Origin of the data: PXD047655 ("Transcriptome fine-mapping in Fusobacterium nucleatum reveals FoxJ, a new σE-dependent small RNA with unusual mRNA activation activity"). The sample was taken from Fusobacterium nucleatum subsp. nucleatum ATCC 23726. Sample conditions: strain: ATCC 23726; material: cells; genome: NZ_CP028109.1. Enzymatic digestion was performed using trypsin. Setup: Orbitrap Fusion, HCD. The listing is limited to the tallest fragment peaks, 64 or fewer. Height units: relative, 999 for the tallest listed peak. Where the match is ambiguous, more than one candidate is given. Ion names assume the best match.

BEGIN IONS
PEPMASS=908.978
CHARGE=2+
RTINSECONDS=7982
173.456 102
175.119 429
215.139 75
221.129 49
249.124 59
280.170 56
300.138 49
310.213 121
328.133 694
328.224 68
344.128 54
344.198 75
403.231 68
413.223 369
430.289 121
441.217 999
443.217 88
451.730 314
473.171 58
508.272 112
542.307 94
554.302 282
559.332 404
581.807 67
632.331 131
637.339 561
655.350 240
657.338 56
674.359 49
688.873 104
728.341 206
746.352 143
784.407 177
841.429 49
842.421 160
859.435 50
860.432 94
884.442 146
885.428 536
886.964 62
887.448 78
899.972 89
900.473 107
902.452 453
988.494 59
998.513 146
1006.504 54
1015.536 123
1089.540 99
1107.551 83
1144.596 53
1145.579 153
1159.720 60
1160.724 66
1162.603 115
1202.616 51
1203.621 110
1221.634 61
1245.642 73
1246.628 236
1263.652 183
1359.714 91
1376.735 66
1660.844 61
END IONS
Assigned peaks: 175.119 y_1 +R, 430.289 y_3 +VR, 559.332 y_4 +E, 674.359 y_5 +D, 902.452 y_7 +PM, 451.730 y_7²⁺, 1015.536 y_8 +L, 508.272 y_8²⁺, 1162.603 y_9 +F, 581.807 y_9²⁺, 1263.652 y_10 +T, 632.331 y_10²⁺, 1376.735 y_11 +L, 688.873 y_11²⁺, 328.133 b_3 +C(+39.99)LA, 441.217 b_4 +L, 554.302 b_5 +L, 655.350 b_6 +T, 542.307 y_4-NH3, 657.338 y_5-NH3, 884.442 y_7-H2O, 885.428 y_7-NH3, 443.217 y_7-NH3²⁺, 998.513 y_8-NH3, 1144.596 y_9-H2O, 1145.579 y_9-NH3, 1245.642 y_10-H2O, 1246.628 y_10-NH3, 1359.714 y_11-NH3, 637.339 b_6-H2O, 784.407 b_7-H2O, 300.138 a_3, 413.223 a_4, 899.972 parent-H2O²⁺, 215.139 int LT, 221.129 int TF-CO, 249.124 int TF, 310.213 int LLT-H2O, 328.224 int LLT, 344.128 int PMD, 473.171 int PMDE, 728.341 int PMDEVR, 900.473 parent-H2O²⁺ isotope
Potential peptides:
* C(+39.99)LALLTFLPMDEVRR: 70%